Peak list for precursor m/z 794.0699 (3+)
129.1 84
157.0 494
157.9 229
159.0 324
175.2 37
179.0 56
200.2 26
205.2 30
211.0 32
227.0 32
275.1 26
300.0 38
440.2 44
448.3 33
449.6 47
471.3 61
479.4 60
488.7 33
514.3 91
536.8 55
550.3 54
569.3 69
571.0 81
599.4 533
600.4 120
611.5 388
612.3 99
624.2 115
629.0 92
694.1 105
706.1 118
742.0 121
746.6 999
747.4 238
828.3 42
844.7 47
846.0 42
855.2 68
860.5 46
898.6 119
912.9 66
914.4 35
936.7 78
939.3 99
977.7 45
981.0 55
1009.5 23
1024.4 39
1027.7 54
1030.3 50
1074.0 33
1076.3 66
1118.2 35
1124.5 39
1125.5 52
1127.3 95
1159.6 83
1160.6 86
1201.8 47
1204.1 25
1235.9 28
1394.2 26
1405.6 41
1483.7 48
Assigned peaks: 746.6 [b7], 599.4 [b6-H2O], 611.5 [y12(2+)], 159.0 [b3(2+)], 742.0 [b14(2+)], 898.6 [y9], 939.3 [b18(2+)], 629.0 [b12(2+)], 514.3 [y10(2+)], 129.1 [y1-H2O], 1159.6 [b11], 855.2 [b16(2+)], 1076.3 [y21(2+)], 1027.7 [y10], 1405.6 [y14], 1124.5 [y11], 275.1 [y2]
Interpretation: KTSNSVEKTPSPPEPEPAGTAQK
Match probability: 99%
Mods: none
Molecular formula: C101H166N28O38
Calculated monoisotopic mass: 2379.1918 Da
Share of listed intensity explained: 49%
Bond coverage: 11 of 22

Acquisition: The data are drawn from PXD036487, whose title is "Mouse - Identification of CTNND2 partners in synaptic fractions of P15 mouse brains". Taxon: Mus musculus. Recorded for this sample: strain: Swiss; material: brain synaptic membrane fraction; time: postnatal day 15. The sample was digested using trypsin. Run on Orbitrap Fusion, fragmented with HCD. Fragment masses are of low resolution, good to about 0.5 m/z.